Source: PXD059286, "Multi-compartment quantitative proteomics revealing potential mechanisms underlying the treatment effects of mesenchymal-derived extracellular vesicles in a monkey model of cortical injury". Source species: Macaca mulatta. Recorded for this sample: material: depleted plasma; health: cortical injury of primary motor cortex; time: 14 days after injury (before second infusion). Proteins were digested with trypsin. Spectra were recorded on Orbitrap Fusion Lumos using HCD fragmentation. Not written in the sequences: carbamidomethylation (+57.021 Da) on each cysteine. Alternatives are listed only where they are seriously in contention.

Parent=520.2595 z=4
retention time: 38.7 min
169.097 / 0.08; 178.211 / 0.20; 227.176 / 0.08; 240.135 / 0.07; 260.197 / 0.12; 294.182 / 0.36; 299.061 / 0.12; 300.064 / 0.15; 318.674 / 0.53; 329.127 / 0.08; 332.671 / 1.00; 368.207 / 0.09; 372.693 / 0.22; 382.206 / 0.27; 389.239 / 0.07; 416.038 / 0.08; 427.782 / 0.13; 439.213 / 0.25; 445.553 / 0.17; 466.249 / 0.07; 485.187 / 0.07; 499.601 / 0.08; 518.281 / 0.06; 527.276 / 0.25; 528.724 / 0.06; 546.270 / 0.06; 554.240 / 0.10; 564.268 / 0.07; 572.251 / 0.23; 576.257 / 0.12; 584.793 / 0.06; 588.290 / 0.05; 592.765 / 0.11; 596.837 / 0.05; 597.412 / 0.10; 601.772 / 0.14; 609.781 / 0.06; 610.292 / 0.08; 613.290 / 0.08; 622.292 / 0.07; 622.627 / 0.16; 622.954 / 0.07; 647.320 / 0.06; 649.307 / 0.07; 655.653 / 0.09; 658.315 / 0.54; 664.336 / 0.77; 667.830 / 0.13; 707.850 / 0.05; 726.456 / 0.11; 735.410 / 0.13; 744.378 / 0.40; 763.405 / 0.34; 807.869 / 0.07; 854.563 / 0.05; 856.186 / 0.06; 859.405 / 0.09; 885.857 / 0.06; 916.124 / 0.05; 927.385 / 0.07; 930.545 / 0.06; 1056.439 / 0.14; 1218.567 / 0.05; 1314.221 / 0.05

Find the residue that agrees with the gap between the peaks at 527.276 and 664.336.
The gap comes to 137.060. The residue that fits is histidine (H), residue mass 137.059.

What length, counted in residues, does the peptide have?
Its length is 17 residues.

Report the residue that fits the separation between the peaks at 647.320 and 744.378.
The residue mass of proline (P) is 97.053, which matches the gap of 97.058.

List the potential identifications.
RPCLHVPACKDPEEEKL
Confidence: 0.99

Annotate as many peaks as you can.
169.097 [int. PA]; 260.197 [y2]; 329.127 [int. PAC]; 332.671 [b5²⁺]; 372.693 [y6²⁺]; 382.206 [b6²⁺]; 389.239 [y3]; 439.213 [y11³⁺]; 445.553 [b11³⁺]; 466.249 [b8²⁺]; 485.187 [int. PEEE]; 518.281 [y4]; 527.276 [b4]; 546.270 [b9²⁺]; 572.251 [int. PACKD]; 609.781 [y10²⁺]; 647.320 [y5]; 649.307 [y11-H2O²⁺]; 658.315 [y11²⁺]; 664.336 [b5]; 667.830 [b11²⁺]; 707.850 [y12²⁺]; 735.410 [a6]; 744.378 [y6]; 763.405 [b6]; 859.405 [y7]; 1218.567 [y10]